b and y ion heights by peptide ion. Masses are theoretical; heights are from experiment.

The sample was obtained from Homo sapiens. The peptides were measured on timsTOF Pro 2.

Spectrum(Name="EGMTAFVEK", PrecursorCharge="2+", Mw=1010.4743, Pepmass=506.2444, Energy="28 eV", peakList=[(694.3770,100,"y6"),(593.3293,99,"y5"),(522.2922,73,"y4"),(375.2238,40,"y3"),(825.4175,29,"y7"),(882.4390,26,"y8"),(276.1554,18,"y2"),(419.1595,18,"b4"),(490.1966,16,"b5")])

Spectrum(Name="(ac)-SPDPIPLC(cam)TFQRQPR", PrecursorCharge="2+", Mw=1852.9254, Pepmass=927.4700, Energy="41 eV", peakList=[(831.4584,100,"y6"),(684.3900,98,"y5"),(932.5061,59,"y7"),(922.4339,52,"b8"),(1023.4816,41,"b9")])

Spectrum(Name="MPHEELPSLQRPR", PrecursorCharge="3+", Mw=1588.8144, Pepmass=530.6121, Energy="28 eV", peakList=[(681.3679,100,"y11++"),(659.8323,59,"b11++"),(483.7958,58,"y8++"),(548.3171,56,"y9++"),(427.2538,55,"y7++"),(729.8942,50,"y12++"),(921.4135,48,"b8"),(669.4155,47,"y5"),(853.5002,40,"y7"),(366.1594,37,"b3"),(612.8384,24,"y10++"),(495.2020,17,"b4")])

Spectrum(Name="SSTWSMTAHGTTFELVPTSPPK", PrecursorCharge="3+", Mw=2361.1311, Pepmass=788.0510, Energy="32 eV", peakList=[(341.2183,100,"y3"),(868.9011,91,"b16++"),(698.3035,87,"b13++"),(841.9410,87,"y16++"),(1114.6143,83,"y10"),(950.9773,80,"y18++"),(1395.5997,80,"b13"),(762.8248,76,"b14++"),(428.2504,63,"y4"),(276.1190,62,"b3"),(626.3508,62,"y6"),(244.1656,60,"y2"),(725.4192,59,"y7"),(819.3669,56,"b15++"),(557.8108,52,"y10++"),(967.5459,48,"y9"),(1094.5408,42,"y20++"),(549.2303,41,"b5"),(852.3557,40,"b8"),(1044.0170,37,"y19++"),(462.1983,30,"b4"),(838.5033,30,"y8"),(495.2109,28,"b9++"),(1147.4836,28,"b11"),(1248.5314,28,"b12"),(907.4613,26,"y17++"),(680.2708,12,"b6"),(791.4172,12,"y15++")])